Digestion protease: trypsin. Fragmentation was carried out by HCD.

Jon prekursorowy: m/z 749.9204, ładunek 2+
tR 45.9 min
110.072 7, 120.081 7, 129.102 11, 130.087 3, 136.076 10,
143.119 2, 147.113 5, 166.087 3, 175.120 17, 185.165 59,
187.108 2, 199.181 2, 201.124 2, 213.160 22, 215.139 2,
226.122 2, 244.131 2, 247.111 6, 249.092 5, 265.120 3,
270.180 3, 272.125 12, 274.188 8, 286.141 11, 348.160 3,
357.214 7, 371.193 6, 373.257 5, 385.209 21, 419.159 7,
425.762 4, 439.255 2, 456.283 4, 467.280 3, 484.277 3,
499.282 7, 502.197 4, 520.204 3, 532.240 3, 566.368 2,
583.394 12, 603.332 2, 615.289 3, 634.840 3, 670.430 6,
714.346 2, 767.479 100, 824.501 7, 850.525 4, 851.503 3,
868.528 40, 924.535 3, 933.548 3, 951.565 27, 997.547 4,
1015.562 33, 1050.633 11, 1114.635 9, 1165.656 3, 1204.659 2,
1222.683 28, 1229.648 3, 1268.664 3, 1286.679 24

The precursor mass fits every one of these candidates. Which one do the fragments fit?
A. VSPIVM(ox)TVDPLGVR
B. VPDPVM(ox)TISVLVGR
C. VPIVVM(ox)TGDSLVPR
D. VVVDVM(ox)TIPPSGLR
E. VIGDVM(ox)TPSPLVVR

VIGDVM(ox)TPSPLVVR, labeled E.

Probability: 99%
Fragment assignments: 175.12 -> y1; 185.17 -> a2; 213.16 -> b2; 247.11 -> VM(ox) internal; 249.09 -> M(ox)T internal; 270.18 -> b3; 272.13 -> GDV internal; 274.19 -> y2; 286.14 -> IGD internal; 348.16 -> VM(ox)T internal; 357.21 -> a4; 373.26 -> y3; 385.21 -> b4; 419.16 -> GDVM(ox) internal; 425.76 -> y8-H2O^2; 456.28 -> a5; 484.28 -> b5; 499.28 -> y9-H2O^2; 566.37 -> y5-NH3; 583.39 -> y5; 634.84 -> y12-H2O^2; 670.43 -> y6; 714.35 -> b7-H2O; 767.48 -> y7; 851.50 -> y8-NH3; 868.53 -> y8; 951.57 -> y9-CH4SO; 997.55 -> y9-H2O; 1015.56 -> y9; 1050.63 -> y10-CH4SO; 1114.64 -> y10; 1165.66 -> y11-CH4SO; 1222.68 -> y12-CH4SO; 1229.65 -> y11; 1268.66 -> y12-H2O; 1286.68 -> y12